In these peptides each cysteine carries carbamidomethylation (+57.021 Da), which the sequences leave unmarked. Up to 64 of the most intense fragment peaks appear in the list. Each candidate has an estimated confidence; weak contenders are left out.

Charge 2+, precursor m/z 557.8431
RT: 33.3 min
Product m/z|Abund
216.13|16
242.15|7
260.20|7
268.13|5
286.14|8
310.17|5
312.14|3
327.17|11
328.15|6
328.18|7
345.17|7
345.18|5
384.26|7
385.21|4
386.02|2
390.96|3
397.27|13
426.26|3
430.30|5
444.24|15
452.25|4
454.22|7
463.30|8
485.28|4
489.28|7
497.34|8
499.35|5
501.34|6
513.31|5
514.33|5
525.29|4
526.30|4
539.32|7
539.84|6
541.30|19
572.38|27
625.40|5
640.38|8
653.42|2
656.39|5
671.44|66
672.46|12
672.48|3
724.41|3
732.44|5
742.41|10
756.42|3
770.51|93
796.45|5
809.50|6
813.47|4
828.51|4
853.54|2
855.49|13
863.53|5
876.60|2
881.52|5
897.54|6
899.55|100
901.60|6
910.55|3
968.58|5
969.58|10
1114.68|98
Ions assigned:
int VAA	242.15
y2	260.20
b3-18	327.17
b3-17	328.15
b3	345.18
y4	430.30
b4	444.24
y5	501.34
y10(2+)	514.33
y6	572.38
y7	671.44
b8	742.41
y8	770.51
b9	855.49
y9	899.55
b10	968.58
precursor	1114.68
Top candidate: SKEVVAAGLIK
Confidence: confident
Mods: none
Matched intensity: 64%
Bonds covered: 10 of 10
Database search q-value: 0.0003
Neutral mass: 1113.672 Da
Order not fixed by the main ion series: none

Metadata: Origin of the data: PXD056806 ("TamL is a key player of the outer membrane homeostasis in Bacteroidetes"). This one is from Flavobacterium johnsoniae. Sample details: medium: CYE medium. The proteins underwent trypsin digestion. Acquisition was done on timsTOF Pro.